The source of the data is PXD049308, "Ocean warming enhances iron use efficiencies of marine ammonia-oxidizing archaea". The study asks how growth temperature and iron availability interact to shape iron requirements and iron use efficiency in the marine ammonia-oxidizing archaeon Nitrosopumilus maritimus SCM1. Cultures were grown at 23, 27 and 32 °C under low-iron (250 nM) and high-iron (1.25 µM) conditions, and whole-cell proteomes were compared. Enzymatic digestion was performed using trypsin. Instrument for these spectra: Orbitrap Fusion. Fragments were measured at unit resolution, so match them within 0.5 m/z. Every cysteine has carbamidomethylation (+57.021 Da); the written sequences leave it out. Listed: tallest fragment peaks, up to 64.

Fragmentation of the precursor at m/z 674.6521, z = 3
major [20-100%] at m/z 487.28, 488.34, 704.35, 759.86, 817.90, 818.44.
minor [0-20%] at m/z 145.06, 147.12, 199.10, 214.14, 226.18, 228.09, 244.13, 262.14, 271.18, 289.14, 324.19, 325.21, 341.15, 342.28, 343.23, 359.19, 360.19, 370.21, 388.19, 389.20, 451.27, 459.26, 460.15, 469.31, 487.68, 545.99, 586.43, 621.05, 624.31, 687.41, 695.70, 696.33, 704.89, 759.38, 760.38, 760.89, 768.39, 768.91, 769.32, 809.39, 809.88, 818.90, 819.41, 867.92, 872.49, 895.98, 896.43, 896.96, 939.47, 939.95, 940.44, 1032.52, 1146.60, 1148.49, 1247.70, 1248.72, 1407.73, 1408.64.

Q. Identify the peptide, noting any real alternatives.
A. {"GSSGVVQCTNCGQTVPKDK": "99%"}

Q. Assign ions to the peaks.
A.
ion	m/z
y1	147.12
y2	262.14
y5	586.43
y6	687.41
y8	872.49
y9	1032.52
y10	1146.60
y11	1247.70
y11++	624.31
y12	1407.73
y12++	704.35
y14++	817.90
y16++	895.98
y17++	939.47
b2	145.06
b4	289.14
b5	388.19
b3-H2O	214.14
b4-H2O	271.18
b5-H2O	370.21
a5	360.19
a6	459.26
y4-H2O or b6-H2O	469.31
y4 or b6	487.28
b15-H2O++ or y13-H2O++	759.38
y13++ or b15++	768.39
b5 13C	389.20
y11 13C	1248.72
y12 13C	1408.64

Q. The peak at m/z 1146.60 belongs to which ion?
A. m/z 1146.60 is y10: the last 10 residues (NCGQTVPKDK), charge 1+.